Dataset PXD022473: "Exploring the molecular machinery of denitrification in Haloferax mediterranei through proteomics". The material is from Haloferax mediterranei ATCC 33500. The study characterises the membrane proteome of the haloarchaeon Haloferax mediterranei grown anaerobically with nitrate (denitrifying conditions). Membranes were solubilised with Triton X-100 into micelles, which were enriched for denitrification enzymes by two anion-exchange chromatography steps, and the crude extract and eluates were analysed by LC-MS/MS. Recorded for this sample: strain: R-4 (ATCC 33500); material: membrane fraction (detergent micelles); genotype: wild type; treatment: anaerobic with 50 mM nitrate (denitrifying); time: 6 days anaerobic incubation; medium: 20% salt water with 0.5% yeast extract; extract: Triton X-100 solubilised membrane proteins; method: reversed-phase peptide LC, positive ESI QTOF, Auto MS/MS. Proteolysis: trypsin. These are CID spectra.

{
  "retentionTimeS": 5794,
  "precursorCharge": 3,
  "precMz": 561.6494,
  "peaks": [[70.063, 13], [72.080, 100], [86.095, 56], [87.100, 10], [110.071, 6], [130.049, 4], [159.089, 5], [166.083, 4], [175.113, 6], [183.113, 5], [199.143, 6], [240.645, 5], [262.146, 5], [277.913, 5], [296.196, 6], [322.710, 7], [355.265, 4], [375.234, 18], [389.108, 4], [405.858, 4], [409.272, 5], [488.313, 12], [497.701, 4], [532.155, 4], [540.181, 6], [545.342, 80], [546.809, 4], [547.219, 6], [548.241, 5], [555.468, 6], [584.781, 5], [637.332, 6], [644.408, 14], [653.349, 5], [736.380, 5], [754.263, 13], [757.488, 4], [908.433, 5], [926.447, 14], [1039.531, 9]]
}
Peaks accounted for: 262.15 (y2 +SR), 375.23 (y3 +I), 488.31 (y4 +L), 545.34 (y5 +G), 644.41 (y6 +V), 322.71 (y6++), 757.49 (y7 +L), 653.35 (b6), 926.45 (b9 +TGD), 1039.53 (b10 +L), 736.38 (b7-H2O), 908.43 (b9-H2O), 199.14 (int VV), 296.20 (int PVV), 70.06 (Imm-P), 72.08 (Imm-V), 86.10 (Imm-L/I)
Suggested sequence: LPVVDETGDLVGLISR 90%
Modified residues: none; Elemental formula: C74H127N19O25; Calculated monoisotopic mass: 1681.9251 Da; Precursor error: +0.8 ppm; Matched intensity: 74%; Stretches of unproven order: L1-E6, T7-D9, S15-R16